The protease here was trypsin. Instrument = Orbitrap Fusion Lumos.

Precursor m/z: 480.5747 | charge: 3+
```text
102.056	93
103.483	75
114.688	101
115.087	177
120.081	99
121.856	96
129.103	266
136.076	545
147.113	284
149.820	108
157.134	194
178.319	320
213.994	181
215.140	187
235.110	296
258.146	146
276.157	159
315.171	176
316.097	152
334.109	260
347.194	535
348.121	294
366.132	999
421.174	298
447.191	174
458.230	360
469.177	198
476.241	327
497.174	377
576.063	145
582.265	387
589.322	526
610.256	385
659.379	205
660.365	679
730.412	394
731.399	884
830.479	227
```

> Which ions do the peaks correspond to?
147.11: y1
276.16: y2
347.19: y3
476.24: y4
589.32: y5
660.37: y6
731.40: y7
366.13: b3
497.17: b4
610.26: b5
129.10: y1-H2O
258.15: y2-H2O
458.23: y4-H2O
348.12: b3-H2O
469.18: a4
582.27: a5
316.10: int SDM-H2O
334.11: int SDM
447.19: int SDMI
102.06: imm. E
136.08: imm. Y

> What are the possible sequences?
YSDMIVAAIQ[Deamidated]AEK (0.99)

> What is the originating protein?
Histone H1.0 (H1-0, P07305), residues 28 to 40.

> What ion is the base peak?
m/z 366.132 is due to b3, that is, the first 3 residues (YSD), charge 1+.

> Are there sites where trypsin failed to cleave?
None present.